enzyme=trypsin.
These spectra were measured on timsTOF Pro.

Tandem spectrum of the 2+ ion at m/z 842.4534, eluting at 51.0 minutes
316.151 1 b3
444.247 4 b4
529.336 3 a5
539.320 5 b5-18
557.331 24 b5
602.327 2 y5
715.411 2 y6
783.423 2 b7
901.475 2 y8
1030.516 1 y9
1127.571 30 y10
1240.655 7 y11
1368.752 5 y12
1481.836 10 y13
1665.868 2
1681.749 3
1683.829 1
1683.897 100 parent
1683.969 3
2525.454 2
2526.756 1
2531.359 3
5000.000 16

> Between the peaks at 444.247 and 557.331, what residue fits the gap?
Gap of 113.084 observed, consistent with residue mass 113.084 for leucine or isoleucine (L/I).

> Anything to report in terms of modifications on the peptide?
No modifications to list.

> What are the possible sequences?
SDLKLPEGELGQEIR [very high]

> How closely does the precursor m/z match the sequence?
The mass error is +4.9 ppm, as the calculated m/z is 842.4492.

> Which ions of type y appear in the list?
y5, y6, y8, y9, y10, y11, y12 and y13.

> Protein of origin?
Eukaryotic translation initiation factor 5A (IZO911_LOCUS30559, A0A818LRE1, Adineta steineri), residues 121 to 135 (other genes whose proteins hold it: 1).